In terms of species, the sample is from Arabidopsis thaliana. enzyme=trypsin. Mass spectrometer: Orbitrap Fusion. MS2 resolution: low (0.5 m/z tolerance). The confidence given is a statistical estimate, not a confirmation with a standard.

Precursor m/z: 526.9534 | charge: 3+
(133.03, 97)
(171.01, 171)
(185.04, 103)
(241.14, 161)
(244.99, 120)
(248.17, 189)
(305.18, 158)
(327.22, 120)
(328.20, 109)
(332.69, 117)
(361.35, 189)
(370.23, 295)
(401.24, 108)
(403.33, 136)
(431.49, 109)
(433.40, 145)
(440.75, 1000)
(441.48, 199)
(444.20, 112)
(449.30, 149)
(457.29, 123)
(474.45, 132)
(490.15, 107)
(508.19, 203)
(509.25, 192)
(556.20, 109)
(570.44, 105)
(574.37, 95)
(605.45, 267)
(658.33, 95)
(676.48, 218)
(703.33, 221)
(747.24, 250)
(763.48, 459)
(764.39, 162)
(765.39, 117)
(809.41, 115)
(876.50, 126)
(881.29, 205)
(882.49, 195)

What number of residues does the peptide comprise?
14 residues.

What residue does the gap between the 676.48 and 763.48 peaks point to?
Peak-to-peak difference 87.00; matches serine (S), residue mass 87.03.

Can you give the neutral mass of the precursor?
Neutral mass = 3 × (m/z − 1.00728) = 1577.838 Da.

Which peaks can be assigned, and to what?
248.17 (y2) | 361.35 (y3) | 474.45 (y4) | 574.37 (b5) | 605.45 (y5) | 676.48 (y6) | 703.33 (b6) | 763.48 (y7) | 764.39 (y7 M+1) | 876.50 (y8)

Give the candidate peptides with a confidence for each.
LFSPEEISAMILTK, very strong

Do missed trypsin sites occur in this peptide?
Missed sites: 0.

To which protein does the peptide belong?
Heat shock 70 kDa protein BIP3 (BIP3, Q8H1B3), residues 159 to 172 (other genes whose proteins hold it: 1).

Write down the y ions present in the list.
y2, y3, y4, y5, y6, y7 and y8.

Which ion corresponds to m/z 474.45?
It is y4 at m/z 474.45: the last 4 residues (ILTK), charge 1+.